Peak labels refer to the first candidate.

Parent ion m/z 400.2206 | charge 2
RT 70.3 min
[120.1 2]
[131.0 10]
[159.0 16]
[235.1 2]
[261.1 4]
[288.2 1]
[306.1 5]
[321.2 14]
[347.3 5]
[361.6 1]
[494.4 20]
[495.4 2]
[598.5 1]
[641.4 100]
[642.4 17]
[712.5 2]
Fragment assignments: y3 = 347.3; y4 = 494.4; y5 = 641.4; y5^2+ = 321.2; y6 = 712.5; b2 = 159.0; b3 = 306.1; b3-H2O = 288.2; a2 = 131.0; F immonium = 120.1; y4 13C = 495.4; y5 13C = 642.4
Candidates:
1. SAFFSLK, 0.99
Chemical formula: C39H58N8O10; Monoisotopic mass: 798.4276 Da; Error: -1.2 ppm; Cleavages seen: 4 of 6; Protein: Leucine-rich repeat domain-containing protein (mhp555, Q600A1); Residues: 69-75; Organism: Mesomycoplasma hyopneumoniae; Precursor neutral mass: 798.427 Da; Order not fixed by the main ion series: S5-K7

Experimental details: Species in the dataset: Mesomycoplasma hyopneumoniae 232 and Mycoplasma feriruminatoris. Experimental condition: strain: 232; material: cells; medium: Hayflick medium without glucose with 0.5% sodium pyruvate; time: 48 h growth. Digestion of the proteins employed trypsin. Data were collected with CID fragmentation on LTQ Orbitrap Velos. Expect fragment mass errors of up to 0.5 m/z.